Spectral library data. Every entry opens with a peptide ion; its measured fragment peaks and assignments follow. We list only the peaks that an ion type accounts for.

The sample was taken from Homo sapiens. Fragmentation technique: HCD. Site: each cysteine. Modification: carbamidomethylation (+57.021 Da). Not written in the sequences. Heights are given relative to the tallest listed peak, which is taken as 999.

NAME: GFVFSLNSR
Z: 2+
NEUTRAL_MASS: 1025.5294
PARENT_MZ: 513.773
质荷比,相对强度,归属
120.081,342,F immonium
175.119,73,y1
177.103,606,a2
201.124,18,SL internal
205.098,597,b2
219.150,195,FV-CO internal
228.136,37,LN internal
235.108,36,FS internal
247.145,83,FV internal
262.154,30,y2
304.166,261,b3
359.170,16,y3-NH3
376.196,116,y3
489.280,210,y4
558.304,15,y5-H2O
559.288,13,y5-NH3
576.312,734,y5
705.373,47,y6-H2O
723.381,999,y6
822.452,233,y7
Assignment confidence: firm, 99%

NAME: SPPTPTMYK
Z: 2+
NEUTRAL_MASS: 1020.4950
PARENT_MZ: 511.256
质荷比,相对强度,归属
129.103,184,y1-H2O
130.087,75,y1-NH3
136.076,174,Y immonium
147.113,73,y1
157.098,999,a2
171.113,93,PT-CO internal
181.098,77,PT-H2O internal
185.093,300,b2
199.108,124,PT internal
310.177,75,y2
312.139,39,PTM-H2O internal
330.149,88,PTM internal
397.208,43,PTPT internal
441.223,33,y3
467.740,163,y8^2
493.217,37,PTMY internal
621.306,72,y5-H2O
639.320,530,y5
691.313,93,PTPTMY internal
740.365,138,y6
819.411,151,y7-H2O
837.421,799,y7
Assignment confidence: firm, 99%

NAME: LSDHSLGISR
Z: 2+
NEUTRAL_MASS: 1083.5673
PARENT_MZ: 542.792
质荷比,相对强度,归属
110.072,288,H immonium
173.129,160,a2
175.120,258,y1
201.124,162,b2
253.093,139,DH internal
376.215,216,y7-H2O^2
385.220,649,y7^2
425.215,227,a4
432.258,414,y4
433.732,151,y8-H2O^2
442.736,350,y8^2
453.210,129,b4
477.245,193,y9-H2O^2
486.249,648,y9^2
533.789,602,p-H2O^2
540.244,141,b5
545.343,526,y5
632.374,999,y6
769.437,263,y7
971.492,183,y9
Assignment confidence: firm, 99%

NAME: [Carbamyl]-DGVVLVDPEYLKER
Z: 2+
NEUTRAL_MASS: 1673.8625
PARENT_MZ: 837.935
质荷比,相对强度,归属
175.119,113,y1
185.165,82,VL-CO internal
213.160,84,VL internal
216.061,175,b2
287.135,206,a3
315.130,747,b3
342.129,66,DPE internal
414.198,432,b4
467.753,93,y7^2
527.282,52,b5
708.403,102,y5
917.475,61,y7-NH3
934.499,999,y7
1049.526,281,y8
1148.594,249,y9
1261.679,225,y10
1360.746,156,y11
Assignment confidence: firm, 99%

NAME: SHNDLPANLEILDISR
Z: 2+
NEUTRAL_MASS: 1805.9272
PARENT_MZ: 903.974
质荷比,相对强度,归属
110.072,46,H immonium
225.099,603,b2
262.151,57,y2
339.145,52,b3
375.239,227,y3
454.168,383,b4
490.264,88,y4
539.257,68,a5
549.245,108,b5-H2O
550.234,69,b5-NH3
567.254,999,b5
603.350,62,y5
716.433,74,y6
895.467,81,p-NH3^2
1240.690,971,y11
Assignment confidence: firm, 99%

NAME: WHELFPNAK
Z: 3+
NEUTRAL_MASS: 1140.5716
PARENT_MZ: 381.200
质荷比,相对强度,归属
110.074,40,H immonium
120.083,999,F immonium
129.105,85,y1-H2O
147.115,63,y1
159.094,40,W immonium
184.111,26,PN-CO internal
200.143,25,y2-H2O
212.106,217,PN internal
215.130,160,y4^2
218.154,168,y2
267.113,41,HE internal
283.145,172,PNA internal
315.171,85,y3-NH3
324.151,385,b2
332.198,172,y3
411.242,26,y4-H2O
412.225,47,y4-NH3
429.253,762,y4
453.195,523,b3
538.286,49,a4
566.281,243,b4
576.324,25,y5
Assignment confidence: firm, 99%